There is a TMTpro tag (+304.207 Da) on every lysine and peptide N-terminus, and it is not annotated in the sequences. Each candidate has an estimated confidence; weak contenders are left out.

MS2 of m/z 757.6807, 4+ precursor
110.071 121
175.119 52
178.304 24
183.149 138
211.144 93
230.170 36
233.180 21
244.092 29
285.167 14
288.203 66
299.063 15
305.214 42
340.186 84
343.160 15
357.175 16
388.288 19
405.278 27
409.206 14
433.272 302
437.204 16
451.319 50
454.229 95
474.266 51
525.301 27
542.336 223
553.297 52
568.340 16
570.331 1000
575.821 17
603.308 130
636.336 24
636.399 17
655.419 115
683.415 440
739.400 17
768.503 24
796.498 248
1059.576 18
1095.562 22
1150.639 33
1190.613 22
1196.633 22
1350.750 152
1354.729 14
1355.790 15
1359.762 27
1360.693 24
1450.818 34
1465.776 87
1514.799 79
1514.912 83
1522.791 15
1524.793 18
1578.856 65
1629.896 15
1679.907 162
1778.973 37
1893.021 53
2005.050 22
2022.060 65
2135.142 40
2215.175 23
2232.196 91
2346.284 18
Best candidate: QHIIPLENVTIDSIKDEGELR (99%)
Mods: only the fixed ones
Chemical formula: C121[13C]14H225N31[15N]4O42
Matched intensity: 85%
Bond coverage: 17 of 20
From protein: Pleckstrin homology domain-containing family F member 2 (Plekhf2, Q91WB4)
Position in protein: 77-97
Taxon: Mus musculus
Observed mass: 3026.694 Da
Fragment ions: immonium H at 110.071, y1 at 175.119, int IP-CO at 183.149, int IP at 211.144, int EN at 244.092, y2 at 288.203, tag ion at 305.214, int PLE at 340.186, int ENV at 343.160, int LEN at 357.175, a1 at 405.278, b1 at 433.272, int PLEN at 454.229, y4 at 474.266, a2 at 542.336, int PLENV at 553.297, b7++ at 568.340, b2 at 570.331, y7++ at 575.821, y5 at 603.308, a3 at 655.419, b3 at 683.415, a4 at 768.503, b4 at 796.498, y7 at 1150.639, y9 at 1350.750, y10 at 1465.776, y11 at 1578.856, y12 at 1679.907, y13 at 1778.973, y14 at 1893.021, y15-NH3 at 2005.050, y15 at 2022.060, y16 at 2135.142, y17-NH3 at 2215.175, y17 at 2232.196

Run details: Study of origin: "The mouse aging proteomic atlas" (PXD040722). Organism(s): Mus musculus. For digestion, trypsin was used. Acquired on Orbitrap Fusion Lumos.